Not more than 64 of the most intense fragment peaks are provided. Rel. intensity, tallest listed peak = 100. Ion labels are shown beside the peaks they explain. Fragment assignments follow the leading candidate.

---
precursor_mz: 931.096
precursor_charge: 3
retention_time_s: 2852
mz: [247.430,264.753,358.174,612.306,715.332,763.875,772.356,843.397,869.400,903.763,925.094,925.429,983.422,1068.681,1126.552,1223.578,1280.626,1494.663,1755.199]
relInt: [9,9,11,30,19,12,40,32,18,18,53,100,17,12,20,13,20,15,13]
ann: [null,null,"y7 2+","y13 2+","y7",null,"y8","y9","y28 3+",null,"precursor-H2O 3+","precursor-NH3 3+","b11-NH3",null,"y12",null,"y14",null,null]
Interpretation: QGPSGSSGERGPP[+15.9949]GPM[+15.9949]GPP[+15.9949]GLAGPP[+15.9949]GESGR [10%]; alternatively QGPSGSSGERGPP[+15.9949]GP[+15.9949]MGPP[+15.9949]GLAGPP[+15.9949]GESGR [10%]; alternatively QGPSGSSGERGP[+15.9949]P[+15.9949]GPMGPP[+15.9949]GLAGPP[+15.9949]GESGR [10%]
Same sequence; the site is what is uncertain.

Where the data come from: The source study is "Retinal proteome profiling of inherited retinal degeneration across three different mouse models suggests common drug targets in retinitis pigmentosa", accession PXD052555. Sample origin: Mus musculus. Proteins were digested with trypsin. Instrument = Q Exactive; fragmentation = HCD.